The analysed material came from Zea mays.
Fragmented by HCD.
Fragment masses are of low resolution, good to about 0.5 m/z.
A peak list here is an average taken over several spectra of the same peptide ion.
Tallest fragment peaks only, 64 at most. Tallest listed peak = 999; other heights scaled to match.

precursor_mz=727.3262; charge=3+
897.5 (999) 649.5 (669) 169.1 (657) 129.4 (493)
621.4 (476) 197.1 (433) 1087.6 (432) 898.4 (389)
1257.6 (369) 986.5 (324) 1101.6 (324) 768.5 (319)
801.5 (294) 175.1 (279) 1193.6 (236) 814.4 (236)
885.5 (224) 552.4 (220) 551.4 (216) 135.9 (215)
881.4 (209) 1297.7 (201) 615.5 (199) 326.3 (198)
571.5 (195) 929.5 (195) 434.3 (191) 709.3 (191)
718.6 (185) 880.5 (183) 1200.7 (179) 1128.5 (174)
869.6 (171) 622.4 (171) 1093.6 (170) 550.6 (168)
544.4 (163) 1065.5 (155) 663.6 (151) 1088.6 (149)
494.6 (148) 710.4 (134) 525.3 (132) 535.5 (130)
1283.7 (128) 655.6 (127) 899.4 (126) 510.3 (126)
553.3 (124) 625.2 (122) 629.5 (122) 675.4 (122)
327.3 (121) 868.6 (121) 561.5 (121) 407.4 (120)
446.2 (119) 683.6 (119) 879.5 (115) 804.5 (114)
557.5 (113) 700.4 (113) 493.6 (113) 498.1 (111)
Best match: RDYADFEPVTTANEHGSDR, 0.99
PTMs: none; Formula: C91H134N28O35; Monoisotopic mass: 2178.9566 Da; Explained intensity: 38%; Backbone bonds with an ion: 12 of 18; Residues whose order the peaks leave open: R1-D5, G16-D18
Annotation: 175.1 (y1); 434.3 (y4); 571.5 (y5); 700.4 (y6); 814.4 (y7); 885.5 (y8); 986.5 (y9); 1087.6 (y10); 544.4 (y10^2); 1283.7 (y12); 621.4 (b5); 768.5 (b6); 897.5 (b7); 498.1 (b8^2); 1093.6 (b9); 535.5 (y10-H2O^2); 879.5 (b7-H2O); 880.5 (b7-NH3); 622.4 (b5 M+1); 898.4 (b7 M+1); 1088.6 (y10 M+1)